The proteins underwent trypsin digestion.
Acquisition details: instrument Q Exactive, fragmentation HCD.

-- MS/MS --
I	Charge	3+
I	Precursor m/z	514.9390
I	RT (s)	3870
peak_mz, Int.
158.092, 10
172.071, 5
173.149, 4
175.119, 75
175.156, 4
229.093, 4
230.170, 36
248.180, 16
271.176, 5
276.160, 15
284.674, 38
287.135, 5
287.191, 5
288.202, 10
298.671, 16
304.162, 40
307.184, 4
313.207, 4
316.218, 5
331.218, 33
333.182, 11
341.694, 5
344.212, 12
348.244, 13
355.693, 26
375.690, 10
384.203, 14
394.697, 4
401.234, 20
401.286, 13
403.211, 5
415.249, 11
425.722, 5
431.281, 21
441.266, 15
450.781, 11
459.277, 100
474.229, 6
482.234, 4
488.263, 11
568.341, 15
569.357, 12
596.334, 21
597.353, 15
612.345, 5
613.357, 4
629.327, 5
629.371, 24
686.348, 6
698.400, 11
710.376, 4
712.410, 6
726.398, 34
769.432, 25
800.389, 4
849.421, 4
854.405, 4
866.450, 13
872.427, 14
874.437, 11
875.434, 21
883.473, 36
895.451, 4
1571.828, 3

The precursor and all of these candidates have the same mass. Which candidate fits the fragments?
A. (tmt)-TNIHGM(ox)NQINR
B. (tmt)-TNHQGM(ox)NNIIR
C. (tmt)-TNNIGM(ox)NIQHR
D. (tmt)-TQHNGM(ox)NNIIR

Option: D; peptide: (tmt)-TQHNGM(ox)NNIIR. Matched fragment ions of the b and y series: 2 for A, 8 for B, 2 for C and 11 for D.

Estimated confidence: 99%
Fragment matches: 175.119 (y1) | 288.202 (y2) | 401.286 (y3) | 629.371 (y5) | 331.218 (b1) | 459.277 (b2) | 596.334 (b3) | 298.671 (b3++) | 710.376 (b4) | 355.693 (b4++) | 384.203 (b5++) | 158.092 (y1-NH3) | 271.176 (y2-NH3) | 612.345 (y5-NH3) | 712.410 (y6-CH4SO) | 769.432 (y7-CH4SO) | 883.473 (y8-CH4SO) | 441.266 (b2-H2O) | 375.690 (b5-NH3++) | 431.281 (a2) | 568.341 (a3) | 172.071 (internal-NG) | 229.093 (internal-NN) | 230.170 (intact tag)
Probable second peptide in the scan: (tmt)-NGPVEER, charge 2, m/z 515.28; its peaks: 304.162 (y2) | 401.234 (b2) | 597.353 (b4) | 629.327 (y5) | 686.348 (y6) | 726.398 (b5)